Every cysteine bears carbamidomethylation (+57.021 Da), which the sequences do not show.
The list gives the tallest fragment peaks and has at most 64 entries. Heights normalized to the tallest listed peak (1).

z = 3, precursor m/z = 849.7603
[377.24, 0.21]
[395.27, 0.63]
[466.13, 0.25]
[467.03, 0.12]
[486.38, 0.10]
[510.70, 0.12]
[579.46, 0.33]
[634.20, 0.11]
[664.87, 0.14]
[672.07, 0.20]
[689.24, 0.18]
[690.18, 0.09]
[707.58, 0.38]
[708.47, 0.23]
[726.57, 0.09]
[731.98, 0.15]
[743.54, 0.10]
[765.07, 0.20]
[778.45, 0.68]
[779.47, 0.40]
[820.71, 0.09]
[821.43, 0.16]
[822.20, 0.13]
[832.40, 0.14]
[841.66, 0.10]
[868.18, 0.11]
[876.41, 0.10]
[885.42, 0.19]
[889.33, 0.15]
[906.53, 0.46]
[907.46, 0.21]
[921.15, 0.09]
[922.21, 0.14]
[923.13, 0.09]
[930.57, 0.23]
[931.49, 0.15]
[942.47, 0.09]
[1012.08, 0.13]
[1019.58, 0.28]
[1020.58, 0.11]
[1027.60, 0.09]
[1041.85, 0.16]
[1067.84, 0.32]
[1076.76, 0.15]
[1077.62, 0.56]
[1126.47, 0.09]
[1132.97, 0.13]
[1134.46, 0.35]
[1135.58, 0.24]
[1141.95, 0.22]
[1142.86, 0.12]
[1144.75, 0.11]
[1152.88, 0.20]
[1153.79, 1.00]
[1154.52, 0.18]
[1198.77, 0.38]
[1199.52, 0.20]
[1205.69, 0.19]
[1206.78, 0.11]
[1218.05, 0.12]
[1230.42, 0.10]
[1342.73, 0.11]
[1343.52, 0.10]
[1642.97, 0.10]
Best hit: LEGDASDFHEQIADLQAQIAELK[Label:13C(6)]
Assignment confidence: 99%
Alternative assignments: n/a
Molecular formula: C104[13C]6H173N29O40; Cleavages seen: 11 of 22; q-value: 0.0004; Protein match: Myosin-11 (Myh11, O08638); Protein's organism: Mus musculus; Measured neutral mass: 2546.259 Da; Order not fixed by the main ion series: E2-D7, F8-I12, I19-A20, L22-K23
Interpreted peaks: y3 395.27, y5 579.46, y7 778.45, y8 906.53, y9 1019.58, y10 1134.46, y11 1205.69, y16++ 930.57, y22++ 1218.05, b12 1342.73, b12++ 672.07, b14++ 765.07, b15++ 821.43, b16++ 885.42, b17++ 921.15, b21++ 1141.95, y3-H2O 377.24, b16-H2O++ 876.41, y6 or b13++ 707.58, y7 isotope 779.47, y8 isotope 907.46, y9 isotope 1020.58, y10 isotope 1135.58, y11 isotope 1206.78

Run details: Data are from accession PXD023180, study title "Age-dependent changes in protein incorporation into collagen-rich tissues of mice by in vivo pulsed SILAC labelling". organism=Mus musculus. Conditions of this sample: treatment: pulsed SILAC heavy lysine diet. The digest was prepared with trypsin. Fragmentation mode: CID. Fragments were measured at unit resolution, so match them within 0.5 m/z.